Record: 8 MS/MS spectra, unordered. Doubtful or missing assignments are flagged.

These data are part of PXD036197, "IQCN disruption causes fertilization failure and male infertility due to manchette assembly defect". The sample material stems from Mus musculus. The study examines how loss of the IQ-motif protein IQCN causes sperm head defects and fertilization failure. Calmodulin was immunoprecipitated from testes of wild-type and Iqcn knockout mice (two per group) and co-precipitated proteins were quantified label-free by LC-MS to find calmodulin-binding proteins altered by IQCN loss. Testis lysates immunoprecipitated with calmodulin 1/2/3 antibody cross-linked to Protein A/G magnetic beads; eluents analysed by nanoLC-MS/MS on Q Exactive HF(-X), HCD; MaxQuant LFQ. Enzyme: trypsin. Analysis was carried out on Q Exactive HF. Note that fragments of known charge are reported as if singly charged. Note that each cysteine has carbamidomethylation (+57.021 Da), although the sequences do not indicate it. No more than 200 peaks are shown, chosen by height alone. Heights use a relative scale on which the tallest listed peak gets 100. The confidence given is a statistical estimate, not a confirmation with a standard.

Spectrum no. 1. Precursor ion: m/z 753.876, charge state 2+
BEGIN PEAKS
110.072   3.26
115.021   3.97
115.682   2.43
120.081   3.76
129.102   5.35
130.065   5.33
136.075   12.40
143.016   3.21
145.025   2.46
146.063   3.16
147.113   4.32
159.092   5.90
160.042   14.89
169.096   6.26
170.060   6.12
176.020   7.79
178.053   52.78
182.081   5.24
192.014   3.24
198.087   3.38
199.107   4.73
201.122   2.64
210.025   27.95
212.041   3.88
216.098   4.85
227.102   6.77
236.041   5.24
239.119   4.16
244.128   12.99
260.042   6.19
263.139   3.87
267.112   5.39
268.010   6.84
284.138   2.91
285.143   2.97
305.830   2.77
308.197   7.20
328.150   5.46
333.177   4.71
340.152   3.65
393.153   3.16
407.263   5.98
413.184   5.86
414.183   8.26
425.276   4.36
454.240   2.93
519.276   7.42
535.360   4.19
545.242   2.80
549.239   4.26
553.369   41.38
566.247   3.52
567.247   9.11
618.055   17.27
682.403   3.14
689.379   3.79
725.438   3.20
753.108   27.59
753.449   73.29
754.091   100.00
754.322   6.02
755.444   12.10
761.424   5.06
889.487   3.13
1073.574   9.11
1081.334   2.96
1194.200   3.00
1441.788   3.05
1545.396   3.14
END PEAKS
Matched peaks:
129.102,y1-H2O
147.113,y1
333.177,y3
519.276,y5
689.379,y7
889.487,y9
1073.574,y11
Plausible peptides:
* MSQSPSSLAVSVGEK	80%

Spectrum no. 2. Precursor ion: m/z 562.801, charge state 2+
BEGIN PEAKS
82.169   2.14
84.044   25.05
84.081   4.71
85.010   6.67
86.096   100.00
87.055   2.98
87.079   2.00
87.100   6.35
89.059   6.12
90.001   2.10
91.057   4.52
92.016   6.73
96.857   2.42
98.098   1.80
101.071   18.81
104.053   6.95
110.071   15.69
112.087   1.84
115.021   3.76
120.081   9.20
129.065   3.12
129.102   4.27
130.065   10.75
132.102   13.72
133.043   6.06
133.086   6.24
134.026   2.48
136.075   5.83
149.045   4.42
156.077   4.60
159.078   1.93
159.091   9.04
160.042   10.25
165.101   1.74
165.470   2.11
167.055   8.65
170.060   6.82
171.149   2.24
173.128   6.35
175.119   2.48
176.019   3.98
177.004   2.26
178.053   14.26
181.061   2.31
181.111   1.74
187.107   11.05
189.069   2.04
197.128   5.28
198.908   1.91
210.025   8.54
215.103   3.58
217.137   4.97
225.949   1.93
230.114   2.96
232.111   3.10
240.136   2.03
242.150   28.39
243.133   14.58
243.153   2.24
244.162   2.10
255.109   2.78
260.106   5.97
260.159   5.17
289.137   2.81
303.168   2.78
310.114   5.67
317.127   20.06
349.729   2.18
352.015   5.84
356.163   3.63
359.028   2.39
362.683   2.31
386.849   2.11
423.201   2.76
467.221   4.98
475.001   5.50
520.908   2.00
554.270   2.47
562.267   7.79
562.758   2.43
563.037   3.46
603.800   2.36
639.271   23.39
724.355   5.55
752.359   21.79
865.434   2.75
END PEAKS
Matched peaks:
84.044,Q-NH3 immonium
86.096,L/I immonium
87.100,L/I immonium M+1
101.071,Q immonium
110.071,H immonium
132.102,y1
242.150,y2-H2O
243.133,y2-NH3
243.153,y2-H2O M+1
260.159,y2
310.114,int(HGD)
467.221,b4
639.271,b6
724.355,a7
752.359,b7
865.434,b8
Plausible peptides:
* DTLHGDIIQL	98%
Share of listed intensity explained: 48%; Bond coverage: 5 of 9; Source protein: Unconventional myosin-VIIa (Myo7a, P97479)

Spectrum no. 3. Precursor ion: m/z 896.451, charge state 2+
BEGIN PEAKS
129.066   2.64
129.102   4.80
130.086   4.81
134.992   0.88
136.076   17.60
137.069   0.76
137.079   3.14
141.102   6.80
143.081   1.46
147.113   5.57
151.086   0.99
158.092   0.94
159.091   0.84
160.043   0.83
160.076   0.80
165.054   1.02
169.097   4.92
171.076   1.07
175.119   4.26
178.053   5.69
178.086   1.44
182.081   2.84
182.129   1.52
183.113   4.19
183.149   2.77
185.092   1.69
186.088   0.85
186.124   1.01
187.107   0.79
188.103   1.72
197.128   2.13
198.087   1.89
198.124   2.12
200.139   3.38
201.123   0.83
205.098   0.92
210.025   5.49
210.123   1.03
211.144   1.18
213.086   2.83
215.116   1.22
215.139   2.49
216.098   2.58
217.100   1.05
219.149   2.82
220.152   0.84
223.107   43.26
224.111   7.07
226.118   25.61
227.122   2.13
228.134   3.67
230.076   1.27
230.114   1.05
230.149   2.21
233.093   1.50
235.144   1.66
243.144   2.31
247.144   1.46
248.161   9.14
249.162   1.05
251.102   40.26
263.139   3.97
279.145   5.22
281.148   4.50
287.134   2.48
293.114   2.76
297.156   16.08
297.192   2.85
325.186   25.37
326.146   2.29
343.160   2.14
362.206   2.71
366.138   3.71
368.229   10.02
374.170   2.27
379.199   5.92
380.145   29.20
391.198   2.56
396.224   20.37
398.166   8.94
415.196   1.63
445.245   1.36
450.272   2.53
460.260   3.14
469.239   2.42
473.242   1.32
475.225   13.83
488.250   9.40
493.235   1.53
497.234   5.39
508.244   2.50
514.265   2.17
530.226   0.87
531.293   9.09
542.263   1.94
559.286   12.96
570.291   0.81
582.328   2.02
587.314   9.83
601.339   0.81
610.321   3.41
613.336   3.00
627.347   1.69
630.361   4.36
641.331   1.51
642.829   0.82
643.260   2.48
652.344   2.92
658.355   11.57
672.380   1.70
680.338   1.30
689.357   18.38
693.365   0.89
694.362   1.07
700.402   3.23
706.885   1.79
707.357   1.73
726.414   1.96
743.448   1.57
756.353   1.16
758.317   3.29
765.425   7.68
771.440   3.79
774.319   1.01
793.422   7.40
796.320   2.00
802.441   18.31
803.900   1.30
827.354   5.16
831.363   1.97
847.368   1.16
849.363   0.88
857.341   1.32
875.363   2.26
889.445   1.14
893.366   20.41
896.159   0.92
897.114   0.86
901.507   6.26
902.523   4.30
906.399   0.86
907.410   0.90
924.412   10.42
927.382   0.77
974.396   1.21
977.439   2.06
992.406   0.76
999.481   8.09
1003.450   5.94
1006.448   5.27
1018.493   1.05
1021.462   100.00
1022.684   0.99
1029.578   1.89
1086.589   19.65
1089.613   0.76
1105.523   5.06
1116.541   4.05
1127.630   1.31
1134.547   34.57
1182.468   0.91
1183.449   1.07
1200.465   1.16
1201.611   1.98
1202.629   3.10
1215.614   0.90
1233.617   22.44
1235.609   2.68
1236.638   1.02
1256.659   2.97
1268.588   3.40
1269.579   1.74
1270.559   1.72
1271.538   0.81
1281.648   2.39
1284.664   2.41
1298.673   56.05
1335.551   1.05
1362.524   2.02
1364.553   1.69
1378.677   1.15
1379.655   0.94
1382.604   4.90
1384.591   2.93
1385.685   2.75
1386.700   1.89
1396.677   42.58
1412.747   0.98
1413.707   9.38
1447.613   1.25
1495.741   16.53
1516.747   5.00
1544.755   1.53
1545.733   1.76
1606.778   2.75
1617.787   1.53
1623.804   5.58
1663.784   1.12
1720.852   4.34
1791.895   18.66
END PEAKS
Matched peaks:
129.102,y1-H2O
130.086,y1-NH3
136.076,Y immonium
137.079,Y immonium M+1
141.102,a2
147.113,y1
151.086,b2-H2O
169.097,b2
183.149,int(LP-CO)
198.124,int(PQ-CO)
200.139,int(QV-CO)
211.144,int(LP)
226.118,int(PQ)
227.122,int(PQ) M+1
228.134,int(QV)
230.149,y2-H2O
233.093,int(MT)
235.144,int(VY-CO)
248.161,y2
249.162,y2 M+1
263.139,int(VY)
279.145,b3-H2O
297.156,b3
325.186,int(PQV)
362.206,int(VYV)
368.229,a4
379.199,y3
391.198,int(QVY)
396.224,b4
488.250,int(PQVY)
508.244,y4
531.293,a5
542.263,b5-NH3
559.286,b5
587.314,int(PQVYV)
630.361,a6
641.331,b6-NH3
658.355,b6
700.402,int(PQVYVL)
743.448,a7
771.440,b7
803.900,y14-NH3^2
827.354,y7
906.399,y8-H2O
907.410,y8-H2O M+1
924.412,y8
1003.450,y9-H2O
1021.462,y9
1116.541,y10-H2O
1134.547,y10
1215.614,y11-H2O
1233.617,y11
1256.659,a12
1284.664,b12
1378.677,y12-H2O
1379.655,y12-NH3
1396.677,y12
1413.707,b13
1495.741,y13
1516.747,a14
1544.755,b14
1606.778,y14-NH3
1623.804,y14
1720.852,y15
1791.895,prec
Plausible peptides:
* APQVYVLPPPAEEMTK with a sodium ion in place of a proton (+21.982 Da) (unlocalised)	90%

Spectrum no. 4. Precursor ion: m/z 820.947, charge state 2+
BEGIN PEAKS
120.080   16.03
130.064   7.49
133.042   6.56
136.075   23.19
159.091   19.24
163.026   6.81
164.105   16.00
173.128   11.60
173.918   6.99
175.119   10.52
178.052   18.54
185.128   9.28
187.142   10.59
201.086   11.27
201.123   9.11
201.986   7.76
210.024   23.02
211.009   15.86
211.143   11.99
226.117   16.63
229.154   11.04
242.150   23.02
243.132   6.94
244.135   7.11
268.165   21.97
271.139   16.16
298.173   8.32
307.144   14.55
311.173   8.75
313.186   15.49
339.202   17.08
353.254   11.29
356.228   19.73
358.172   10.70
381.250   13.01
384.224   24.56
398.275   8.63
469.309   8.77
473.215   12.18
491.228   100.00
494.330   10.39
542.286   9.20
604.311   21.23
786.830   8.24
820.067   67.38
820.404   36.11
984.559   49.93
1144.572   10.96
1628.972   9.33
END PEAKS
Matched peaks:
133.042,C(cam) immonium
242.150,b3
268.165,int(PGL)
307.144,y2
313.186,b4
356.228,a5
381.250,int(PGLL)
384.224,b5
473.215,y4-H2O
491.228,y4
494.330,int(PGLLL)
604.311,y5
984.559,y9
Plausible peptides:
* AGIAALCPGLLLPSCK	99%
Share of listed intensity explained: 40%; Bond coverage: 7 of 15; Source protein: Ribonuclease inhibitor (Rnh1, Q91VI7)

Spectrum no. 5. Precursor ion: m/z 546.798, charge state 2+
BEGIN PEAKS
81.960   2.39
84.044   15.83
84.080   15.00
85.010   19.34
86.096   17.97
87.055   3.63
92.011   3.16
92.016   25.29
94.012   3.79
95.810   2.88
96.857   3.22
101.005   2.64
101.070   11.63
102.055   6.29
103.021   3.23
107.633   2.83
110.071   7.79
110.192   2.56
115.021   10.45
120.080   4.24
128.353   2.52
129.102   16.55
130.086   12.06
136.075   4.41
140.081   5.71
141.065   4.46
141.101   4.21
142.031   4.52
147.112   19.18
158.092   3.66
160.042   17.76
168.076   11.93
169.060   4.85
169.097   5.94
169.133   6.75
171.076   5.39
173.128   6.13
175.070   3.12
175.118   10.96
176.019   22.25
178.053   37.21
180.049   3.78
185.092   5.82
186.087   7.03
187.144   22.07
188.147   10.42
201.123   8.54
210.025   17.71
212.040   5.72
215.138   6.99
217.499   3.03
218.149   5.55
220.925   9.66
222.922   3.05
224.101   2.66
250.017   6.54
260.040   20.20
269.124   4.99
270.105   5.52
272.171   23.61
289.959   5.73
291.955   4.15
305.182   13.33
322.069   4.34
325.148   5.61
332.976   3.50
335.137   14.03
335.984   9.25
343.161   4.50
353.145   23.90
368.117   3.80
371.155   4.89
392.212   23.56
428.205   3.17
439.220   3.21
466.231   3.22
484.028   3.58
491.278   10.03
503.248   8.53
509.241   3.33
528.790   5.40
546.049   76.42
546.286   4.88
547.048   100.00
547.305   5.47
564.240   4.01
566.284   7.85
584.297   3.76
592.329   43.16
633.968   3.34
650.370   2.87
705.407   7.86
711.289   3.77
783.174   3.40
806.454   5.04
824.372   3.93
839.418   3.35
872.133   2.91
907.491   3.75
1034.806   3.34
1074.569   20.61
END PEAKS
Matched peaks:
84.044,Q-NH3 immonium
84.080,K-NH3 immonium
86.096,L/I immonium
101.070,a1
129.102,y1-H2O
130.086,y1-NH3
147.112,y1
158.092,a2
168.076,b2-H2O
169.060,b2-NH3
186.087,b2
201.123,y2-NH3
218.149,y2
269.124,b3-H2O
270.105,b3-NH3
305.182,y3
371.155,b4-NH3
392.212,y4
491.278,y5
584.297,b6-H2O
592.329,y6
705.407,y7
806.454,y8
907.491,y9
Plausible peptides:
* QGTTITVSSAK	50%
* QGTTLTVSSAK	50%

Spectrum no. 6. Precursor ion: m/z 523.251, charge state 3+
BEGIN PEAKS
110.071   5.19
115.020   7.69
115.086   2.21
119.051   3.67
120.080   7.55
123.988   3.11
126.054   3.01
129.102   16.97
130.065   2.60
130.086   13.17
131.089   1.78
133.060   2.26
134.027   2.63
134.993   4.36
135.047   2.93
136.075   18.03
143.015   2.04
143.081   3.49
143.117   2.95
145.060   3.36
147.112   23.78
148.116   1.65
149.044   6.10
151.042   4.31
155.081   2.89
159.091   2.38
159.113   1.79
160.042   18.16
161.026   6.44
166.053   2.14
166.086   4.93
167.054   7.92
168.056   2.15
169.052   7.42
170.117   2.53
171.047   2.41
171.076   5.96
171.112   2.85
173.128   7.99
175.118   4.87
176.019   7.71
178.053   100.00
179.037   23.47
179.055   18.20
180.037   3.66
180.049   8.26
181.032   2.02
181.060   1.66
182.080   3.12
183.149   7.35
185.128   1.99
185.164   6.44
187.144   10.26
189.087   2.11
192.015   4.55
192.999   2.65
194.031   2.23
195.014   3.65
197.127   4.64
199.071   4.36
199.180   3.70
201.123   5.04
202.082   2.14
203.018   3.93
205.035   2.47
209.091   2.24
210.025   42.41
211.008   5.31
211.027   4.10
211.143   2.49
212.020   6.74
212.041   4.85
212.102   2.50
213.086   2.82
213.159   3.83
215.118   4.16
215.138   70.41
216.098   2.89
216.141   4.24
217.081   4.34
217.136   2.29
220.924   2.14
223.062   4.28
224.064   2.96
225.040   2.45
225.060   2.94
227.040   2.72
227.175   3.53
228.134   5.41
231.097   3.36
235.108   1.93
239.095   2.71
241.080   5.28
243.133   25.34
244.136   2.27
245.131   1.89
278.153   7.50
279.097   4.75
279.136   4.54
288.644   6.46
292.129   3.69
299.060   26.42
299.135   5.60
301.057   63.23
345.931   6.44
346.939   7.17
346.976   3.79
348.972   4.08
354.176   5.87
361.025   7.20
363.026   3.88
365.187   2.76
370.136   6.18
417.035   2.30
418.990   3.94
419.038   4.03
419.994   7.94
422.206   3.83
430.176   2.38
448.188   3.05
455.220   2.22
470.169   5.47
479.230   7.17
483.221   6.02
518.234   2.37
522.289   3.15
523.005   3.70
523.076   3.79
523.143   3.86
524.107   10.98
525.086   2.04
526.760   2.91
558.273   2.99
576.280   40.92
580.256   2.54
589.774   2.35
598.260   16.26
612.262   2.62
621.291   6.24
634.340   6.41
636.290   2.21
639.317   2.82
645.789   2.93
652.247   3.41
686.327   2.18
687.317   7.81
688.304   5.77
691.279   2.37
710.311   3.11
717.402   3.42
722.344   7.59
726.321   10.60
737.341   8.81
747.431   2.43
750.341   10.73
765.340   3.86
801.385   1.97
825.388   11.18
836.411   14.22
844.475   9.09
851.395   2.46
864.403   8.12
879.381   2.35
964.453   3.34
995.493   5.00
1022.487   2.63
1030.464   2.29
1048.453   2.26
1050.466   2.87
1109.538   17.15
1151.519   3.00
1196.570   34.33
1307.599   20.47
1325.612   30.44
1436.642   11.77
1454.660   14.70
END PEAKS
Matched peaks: no assignments
Plausible peptides: no reliable match

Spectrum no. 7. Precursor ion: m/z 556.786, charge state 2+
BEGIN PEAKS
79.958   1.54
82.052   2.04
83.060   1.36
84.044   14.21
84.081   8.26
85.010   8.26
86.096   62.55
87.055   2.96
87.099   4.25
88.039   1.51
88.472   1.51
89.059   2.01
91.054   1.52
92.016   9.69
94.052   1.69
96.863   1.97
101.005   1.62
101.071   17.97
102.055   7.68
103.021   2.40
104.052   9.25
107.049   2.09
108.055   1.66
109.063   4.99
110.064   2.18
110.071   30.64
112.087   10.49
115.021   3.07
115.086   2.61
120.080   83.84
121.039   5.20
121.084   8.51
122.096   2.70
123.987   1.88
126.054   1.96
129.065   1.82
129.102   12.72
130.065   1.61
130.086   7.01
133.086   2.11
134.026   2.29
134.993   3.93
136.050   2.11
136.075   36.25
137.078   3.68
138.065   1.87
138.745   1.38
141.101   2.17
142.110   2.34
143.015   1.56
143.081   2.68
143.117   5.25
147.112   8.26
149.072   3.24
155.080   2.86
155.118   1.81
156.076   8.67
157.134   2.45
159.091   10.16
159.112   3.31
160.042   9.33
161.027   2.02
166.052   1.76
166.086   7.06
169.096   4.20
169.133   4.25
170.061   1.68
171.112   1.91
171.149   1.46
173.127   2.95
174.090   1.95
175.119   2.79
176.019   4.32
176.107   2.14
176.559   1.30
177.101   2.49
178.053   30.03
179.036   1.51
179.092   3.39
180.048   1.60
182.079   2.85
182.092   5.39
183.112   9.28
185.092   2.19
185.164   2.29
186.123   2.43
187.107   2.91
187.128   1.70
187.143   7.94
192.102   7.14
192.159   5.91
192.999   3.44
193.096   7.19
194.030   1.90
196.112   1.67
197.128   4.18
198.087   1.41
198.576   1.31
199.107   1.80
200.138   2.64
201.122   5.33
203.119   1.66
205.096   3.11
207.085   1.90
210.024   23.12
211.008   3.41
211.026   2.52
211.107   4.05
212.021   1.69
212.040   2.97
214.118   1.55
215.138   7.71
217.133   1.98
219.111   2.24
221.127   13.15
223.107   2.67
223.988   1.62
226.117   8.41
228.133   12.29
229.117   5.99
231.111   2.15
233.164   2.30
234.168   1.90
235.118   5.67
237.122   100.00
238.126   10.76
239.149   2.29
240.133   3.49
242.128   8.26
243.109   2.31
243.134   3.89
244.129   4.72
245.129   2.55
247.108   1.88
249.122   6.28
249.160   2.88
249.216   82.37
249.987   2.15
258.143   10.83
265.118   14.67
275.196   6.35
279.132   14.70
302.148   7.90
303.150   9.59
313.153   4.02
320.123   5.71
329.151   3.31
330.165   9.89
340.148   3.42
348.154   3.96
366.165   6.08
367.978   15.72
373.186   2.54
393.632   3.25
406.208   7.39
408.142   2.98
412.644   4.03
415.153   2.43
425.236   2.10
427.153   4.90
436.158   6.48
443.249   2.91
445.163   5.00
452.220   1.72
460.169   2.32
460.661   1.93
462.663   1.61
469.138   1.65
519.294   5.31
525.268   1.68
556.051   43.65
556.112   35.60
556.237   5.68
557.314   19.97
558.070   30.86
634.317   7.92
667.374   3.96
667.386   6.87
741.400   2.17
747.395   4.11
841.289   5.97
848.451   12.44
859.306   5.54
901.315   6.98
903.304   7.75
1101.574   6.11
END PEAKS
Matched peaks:
84.044,Q-NH3 immonium
84.081,K-NH3 immonium
86.096,L/I immonium
87.099,L/I immonium M+1
88.039,D immonium
101.071,Q immonium
104.052,M immonium
129.102,y1-H2O
130.086,y1-NH3
136.075,Y immonium
137.078,Y immonium M+1
147.112,y1
237.122,a2
238.126,a2 M+1
247.108,b2-H2O
258.143,y2-NH3
265.118,b2
330.165,int(TLD)
348.154,b3-H2O
366.165,b3
373.186,int(LMQ)
406.208,y3
443.249,int(TLDL)
519.294,y4
634.317,y5
747.395,y6
848.451,y7
Plausible peptides:
* TYTLDLMQK	90%
Share of listed intensity explained: 29%; Bond coverage: 6 of 8; Source protein: Disintegrin and metalloproteinase domain-containing protein 2 (Adam2, Q60718)

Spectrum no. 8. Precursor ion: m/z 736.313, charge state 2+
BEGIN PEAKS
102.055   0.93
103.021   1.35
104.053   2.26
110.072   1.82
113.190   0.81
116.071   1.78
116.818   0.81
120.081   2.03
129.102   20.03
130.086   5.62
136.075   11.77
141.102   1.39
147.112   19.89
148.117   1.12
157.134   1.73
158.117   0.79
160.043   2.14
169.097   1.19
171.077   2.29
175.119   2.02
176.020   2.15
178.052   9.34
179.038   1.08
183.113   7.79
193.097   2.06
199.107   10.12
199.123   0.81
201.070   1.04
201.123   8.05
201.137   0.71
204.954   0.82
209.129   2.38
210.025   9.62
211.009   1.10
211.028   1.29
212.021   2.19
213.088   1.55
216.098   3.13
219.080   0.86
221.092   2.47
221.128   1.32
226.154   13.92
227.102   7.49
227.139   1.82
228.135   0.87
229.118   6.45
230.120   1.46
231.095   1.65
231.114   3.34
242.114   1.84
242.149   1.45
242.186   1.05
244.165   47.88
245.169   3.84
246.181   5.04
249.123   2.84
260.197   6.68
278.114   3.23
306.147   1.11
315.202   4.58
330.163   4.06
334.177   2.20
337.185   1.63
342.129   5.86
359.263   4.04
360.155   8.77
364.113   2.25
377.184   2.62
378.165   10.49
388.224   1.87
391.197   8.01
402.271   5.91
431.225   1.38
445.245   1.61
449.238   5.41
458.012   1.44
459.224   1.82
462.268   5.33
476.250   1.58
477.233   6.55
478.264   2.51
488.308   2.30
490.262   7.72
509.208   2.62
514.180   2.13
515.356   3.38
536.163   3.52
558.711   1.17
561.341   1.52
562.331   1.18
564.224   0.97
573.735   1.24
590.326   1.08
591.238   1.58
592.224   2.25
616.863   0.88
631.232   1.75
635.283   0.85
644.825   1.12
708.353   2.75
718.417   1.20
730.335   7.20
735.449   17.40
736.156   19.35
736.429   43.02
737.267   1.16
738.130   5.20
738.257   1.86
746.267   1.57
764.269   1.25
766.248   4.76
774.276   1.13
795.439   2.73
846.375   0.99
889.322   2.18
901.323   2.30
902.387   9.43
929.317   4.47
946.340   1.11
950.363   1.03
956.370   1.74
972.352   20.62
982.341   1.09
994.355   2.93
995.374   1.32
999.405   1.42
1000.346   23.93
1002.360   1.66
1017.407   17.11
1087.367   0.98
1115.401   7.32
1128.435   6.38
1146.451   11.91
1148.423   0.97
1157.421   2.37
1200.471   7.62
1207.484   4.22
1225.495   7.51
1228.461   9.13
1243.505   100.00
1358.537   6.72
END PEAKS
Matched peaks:
102.055,E immonium
129.102,y1-H2O
130.086,y1-NH3
136.075,Y immonium
141.102,int(AP-CO)
147.112,y1
148.117,y1 M+1
169.097,int(AP)
199.107,int(PE-CO)
201.123,a2
213.088,int(DP)
226.154,y2-H2O
227.102,int(PE)
227.139,y2-NH3
229.118,b2
230.120,b2 M+1
231.095,int(TE)
244.165,y2
245.169,y2 M+1
315.202,y3
342.129,int(DPE)
478.264,y4
509.208,y9^2
573.735,y10^2
708.353,y6
764.269,b7
902.387,y8
994.355,b9
999.405,y9-H2O
1017.407,y9
1128.435,y10-H2O
1146.451,y10
1157.421,b10
1225.495,y11-H2O
1228.461,b11
1243.505,y11
1358.537,y12
Plausible peptides:
* IDPEDGDTEYAPK with a sodium ion in place of a proton (+21.982 Da) (unlocalised)	90%